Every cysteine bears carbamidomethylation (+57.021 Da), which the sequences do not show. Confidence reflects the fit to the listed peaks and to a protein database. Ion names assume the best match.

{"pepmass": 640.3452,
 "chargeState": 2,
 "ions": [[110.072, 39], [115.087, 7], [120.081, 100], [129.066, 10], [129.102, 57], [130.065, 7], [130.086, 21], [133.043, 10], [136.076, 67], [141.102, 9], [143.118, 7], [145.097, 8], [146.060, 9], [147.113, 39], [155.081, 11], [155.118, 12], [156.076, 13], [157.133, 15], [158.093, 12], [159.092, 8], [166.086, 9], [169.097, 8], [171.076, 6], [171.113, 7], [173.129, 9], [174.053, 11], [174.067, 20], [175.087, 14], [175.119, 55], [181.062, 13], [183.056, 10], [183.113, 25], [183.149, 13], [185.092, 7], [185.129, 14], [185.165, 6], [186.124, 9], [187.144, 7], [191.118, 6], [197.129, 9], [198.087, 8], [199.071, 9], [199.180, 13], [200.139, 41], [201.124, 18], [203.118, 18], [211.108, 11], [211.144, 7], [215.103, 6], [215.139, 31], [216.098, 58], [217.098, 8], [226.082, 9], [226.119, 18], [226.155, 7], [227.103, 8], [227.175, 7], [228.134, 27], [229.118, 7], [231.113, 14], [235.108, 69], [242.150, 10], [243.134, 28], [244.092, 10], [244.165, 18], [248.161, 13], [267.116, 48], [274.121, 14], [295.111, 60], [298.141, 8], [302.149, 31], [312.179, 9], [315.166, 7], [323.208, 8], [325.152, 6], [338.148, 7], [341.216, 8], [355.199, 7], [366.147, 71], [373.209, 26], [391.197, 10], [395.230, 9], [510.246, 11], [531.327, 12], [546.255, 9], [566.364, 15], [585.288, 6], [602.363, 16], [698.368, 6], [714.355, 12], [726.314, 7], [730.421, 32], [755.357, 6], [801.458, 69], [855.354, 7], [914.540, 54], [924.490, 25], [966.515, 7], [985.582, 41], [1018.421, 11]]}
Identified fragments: 120.081 is immonium F; 158.093 is y1-NH3; 175.119 is y1; 231.113 is b2-CH4SO; 267.116 is a2; 295.111 is b2; 302.149 is b3-CH4SO; 315.166 is internal AATA; 366.147 is b3; 531.327 is y5; 602.363 is y6; 730.421 is y7; 801.458 is y8; 914.540 is y9; 985.582 is y10
Shortlist: {"M[+15.9949]FALAQAATAIR": "very strong"}
Mods: oxidation on M1 | Elemental formula: C56H94N16O16S | Precursor error: +0.3 ppm | Explained intensity: 33% | Cleavage: one end was not made by the enzyme | Residues whose order the peaks leave open: M1-F2, A8-I11

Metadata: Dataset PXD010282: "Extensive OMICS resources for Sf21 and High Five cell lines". Organisms in this study: Spodoptera frugiperda and Trichoplusia ni. Sample conditions: strain: Sf21; material: cells; extract: tryptic peptides, high pH reversed-phase prefractionated; method: MaxQuant Andromeda peak list, HCD FTMS. Enzymatic digestion was performed using trypsin. Where isotope peaks gave a fragment's charge, it was converted to its singly charged m/z.